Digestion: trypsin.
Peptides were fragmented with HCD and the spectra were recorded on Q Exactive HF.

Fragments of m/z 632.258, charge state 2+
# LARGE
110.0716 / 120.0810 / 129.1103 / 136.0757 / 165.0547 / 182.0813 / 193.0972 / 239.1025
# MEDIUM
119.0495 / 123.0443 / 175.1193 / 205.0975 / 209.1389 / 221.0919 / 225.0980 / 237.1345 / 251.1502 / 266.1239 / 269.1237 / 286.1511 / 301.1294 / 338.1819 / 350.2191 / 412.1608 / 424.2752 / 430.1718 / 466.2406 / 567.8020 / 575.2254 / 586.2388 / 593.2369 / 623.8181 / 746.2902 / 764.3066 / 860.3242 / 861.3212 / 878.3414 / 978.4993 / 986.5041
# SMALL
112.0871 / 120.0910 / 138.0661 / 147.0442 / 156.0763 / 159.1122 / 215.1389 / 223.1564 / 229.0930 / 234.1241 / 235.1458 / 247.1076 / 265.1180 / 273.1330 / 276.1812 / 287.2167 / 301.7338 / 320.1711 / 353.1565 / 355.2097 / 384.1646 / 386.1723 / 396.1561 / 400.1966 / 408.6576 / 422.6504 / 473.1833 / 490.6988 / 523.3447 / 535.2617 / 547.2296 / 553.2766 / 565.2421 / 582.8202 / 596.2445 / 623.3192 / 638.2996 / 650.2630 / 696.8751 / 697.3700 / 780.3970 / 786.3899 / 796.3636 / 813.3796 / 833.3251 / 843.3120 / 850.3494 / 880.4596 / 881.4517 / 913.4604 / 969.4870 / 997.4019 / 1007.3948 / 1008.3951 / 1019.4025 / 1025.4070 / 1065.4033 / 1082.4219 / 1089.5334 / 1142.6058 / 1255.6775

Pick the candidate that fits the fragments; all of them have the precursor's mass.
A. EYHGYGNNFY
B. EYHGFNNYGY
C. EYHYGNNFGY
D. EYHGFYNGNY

Answer: C
Matching the b and y ions to the spectrum gives 4 for A, 5 for B, 10 for C and 3 for D.

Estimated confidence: high
Fragment ions: 182.0813 y1; 239.1025 y2; 386.1723 y3; 430.1718 b3; 593.2369 b4; 650.2630 b5; 764.3066 b6; 878.3414 b7; 1025.4070 b8; 1082.4219 b9; 221.0919 y2-H2O; 412.1608 b3-H2O; 575.2254 b4-H2O; 746.2902 b6-H2O; 860.3242 b7-H2O; 861.3212 b7-NH3; 1007.3948 b8-H2O; 1008.3951 b8-NH3; 1065.4033 b9-NH3; 265.1180 a2; 565.2421 a4; 850.3494 a7; 205.0975 internal FG; 229.0930 internal NN; 273.1330 internal YH-CO; 301.1294 internal YH; 110.0716 immonium H; 120.0810 immonium F; 136.0757 immonium Y